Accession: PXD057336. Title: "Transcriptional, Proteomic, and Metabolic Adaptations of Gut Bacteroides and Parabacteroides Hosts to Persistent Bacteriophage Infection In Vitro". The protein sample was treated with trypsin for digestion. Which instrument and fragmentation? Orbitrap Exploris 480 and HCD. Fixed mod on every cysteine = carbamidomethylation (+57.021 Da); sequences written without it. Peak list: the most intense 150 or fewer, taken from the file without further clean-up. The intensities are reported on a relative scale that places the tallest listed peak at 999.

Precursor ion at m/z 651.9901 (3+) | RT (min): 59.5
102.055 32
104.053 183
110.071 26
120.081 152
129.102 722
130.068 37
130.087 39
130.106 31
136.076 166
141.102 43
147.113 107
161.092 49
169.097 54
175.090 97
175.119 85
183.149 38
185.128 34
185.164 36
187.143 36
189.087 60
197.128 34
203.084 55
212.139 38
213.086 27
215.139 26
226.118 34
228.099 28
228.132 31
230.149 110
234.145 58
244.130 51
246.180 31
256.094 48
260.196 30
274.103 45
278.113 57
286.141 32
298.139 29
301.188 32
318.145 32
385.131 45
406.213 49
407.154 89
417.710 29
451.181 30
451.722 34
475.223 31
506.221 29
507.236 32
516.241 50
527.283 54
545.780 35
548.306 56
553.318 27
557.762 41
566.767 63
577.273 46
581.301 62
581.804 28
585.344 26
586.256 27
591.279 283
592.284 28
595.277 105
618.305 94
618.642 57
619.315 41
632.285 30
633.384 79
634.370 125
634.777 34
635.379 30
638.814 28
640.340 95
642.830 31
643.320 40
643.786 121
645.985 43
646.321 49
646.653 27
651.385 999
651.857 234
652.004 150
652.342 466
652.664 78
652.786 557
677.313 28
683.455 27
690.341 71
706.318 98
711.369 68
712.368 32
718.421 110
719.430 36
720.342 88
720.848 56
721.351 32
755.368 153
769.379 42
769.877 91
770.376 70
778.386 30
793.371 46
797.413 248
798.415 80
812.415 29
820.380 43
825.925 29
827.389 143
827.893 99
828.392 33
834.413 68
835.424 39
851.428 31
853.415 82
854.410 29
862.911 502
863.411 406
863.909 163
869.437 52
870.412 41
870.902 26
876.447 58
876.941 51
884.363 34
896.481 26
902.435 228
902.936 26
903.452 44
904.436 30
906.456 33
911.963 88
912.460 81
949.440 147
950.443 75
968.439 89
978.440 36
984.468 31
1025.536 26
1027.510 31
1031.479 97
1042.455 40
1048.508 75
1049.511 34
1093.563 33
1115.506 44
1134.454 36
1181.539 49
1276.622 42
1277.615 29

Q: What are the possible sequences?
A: TKADVYDLVDKEECLR
Conf.: confident, 99%
Next best: -

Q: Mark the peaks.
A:
ion	m/z
y1	175.12
y4	577.27
y5	706.32
y6	834.41
y6²⁺	417.71
y7	949.44
y7²⁺	475.22
y8	1048.51
y9²⁺	581.30
y10	1276.62
y10²⁺	638.81
y11²⁺	720.34
y12²⁺	769.88
y13²⁺	827.39
y14²⁺	862.91
y15³⁺	618.31
b2	230.15
b3	301.19
b7	793.37
b8	906.46
y8-NH3	1031.48
y8-NH3²⁺	516.24
b2-H2O	212.14
p-H2O³⁺	645.99
int(ADV)	286.14
immonium E	102.06
immonium Y	136.08
y9²⁺ M+1	581.80
y15³⁺ M+1	618.64
p-H2O³⁺ M+1	646.32
p-H2O³⁺ M+2	646.65
y11²⁺ M+1	720.85
y11²⁺ M+2	721.35
y12²⁺ M+1	770.38
y13²⁺ M+1	827.89
y13²⁺ M+2	828.39
y14²⁺ M+1	863.41
y14²⁺ M+2	863.91
y7 M+1	950.44
y8 M+1	1049.51
y10 M+1	1277.62
Another precursor seems to contribute: TSFDYVPEM[+15.9949]AK (2+, m/z 652.29): y1 147.11, b2 189.09, b4 451.18, y5 591.28, y7 853.42, y8 968.44, y9 1115.51